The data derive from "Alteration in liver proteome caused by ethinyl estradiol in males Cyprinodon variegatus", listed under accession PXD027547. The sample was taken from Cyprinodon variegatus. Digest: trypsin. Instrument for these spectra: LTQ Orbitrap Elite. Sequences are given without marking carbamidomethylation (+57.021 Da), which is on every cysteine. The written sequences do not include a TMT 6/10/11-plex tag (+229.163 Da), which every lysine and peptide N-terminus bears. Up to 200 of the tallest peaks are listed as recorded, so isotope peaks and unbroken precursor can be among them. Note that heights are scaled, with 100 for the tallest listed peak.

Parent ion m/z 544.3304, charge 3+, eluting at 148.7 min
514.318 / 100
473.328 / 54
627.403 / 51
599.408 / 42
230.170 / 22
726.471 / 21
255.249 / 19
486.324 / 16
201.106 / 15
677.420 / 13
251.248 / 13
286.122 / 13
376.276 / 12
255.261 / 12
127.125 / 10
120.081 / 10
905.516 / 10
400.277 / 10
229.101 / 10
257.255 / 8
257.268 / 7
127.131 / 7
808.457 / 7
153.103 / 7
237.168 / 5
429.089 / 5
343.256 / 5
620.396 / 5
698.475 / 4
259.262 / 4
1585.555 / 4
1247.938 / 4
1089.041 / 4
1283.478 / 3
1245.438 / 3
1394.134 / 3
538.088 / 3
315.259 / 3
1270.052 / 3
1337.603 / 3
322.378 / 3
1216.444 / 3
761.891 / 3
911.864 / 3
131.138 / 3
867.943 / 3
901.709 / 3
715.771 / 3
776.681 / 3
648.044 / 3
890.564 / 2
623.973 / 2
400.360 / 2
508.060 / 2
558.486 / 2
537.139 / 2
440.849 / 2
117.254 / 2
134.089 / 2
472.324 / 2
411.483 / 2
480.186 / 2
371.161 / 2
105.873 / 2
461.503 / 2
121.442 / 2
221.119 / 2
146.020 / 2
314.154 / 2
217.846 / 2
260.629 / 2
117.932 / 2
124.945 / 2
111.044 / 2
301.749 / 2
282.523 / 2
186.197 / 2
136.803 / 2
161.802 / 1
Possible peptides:
1. IGNIVPMGFPK | confident
Modifications: only the fixed ones; Elemental formula: C71[13C]8H129N15[15N]2O17S; Calculated monoisotopic mass: 1629.9682 Da; Precursor error: +0.7 ppm; Explained intensity: 70%; Organism: Cyprinodon variegatus; Precursor neutral mass: 1629.969 Da
Ion assignments: 120.081 is Imm-F; 127.125 is reporter ion; 127.131 is reporter ion; 131.138 is reporter ion; 201.106 is int PM-CO; 229.101 is int PM; 230.170 is intact tag; 237.168 is y_2^2; 286.122 is int PMG; 315.259 is a_1; 343.256 is b_1; 376.276 is y_1; 400.277 is b_2; 473.328 is y_2; 486.324 is a_3; 514.318 is b_3; 599.408 is a_4; 620.396 is y_3; 627.403 is b_4; 677.420 is y_4; 698.475 is a_5; 726.471 is b_5; 808.457 is y_5; 905.516 is y_6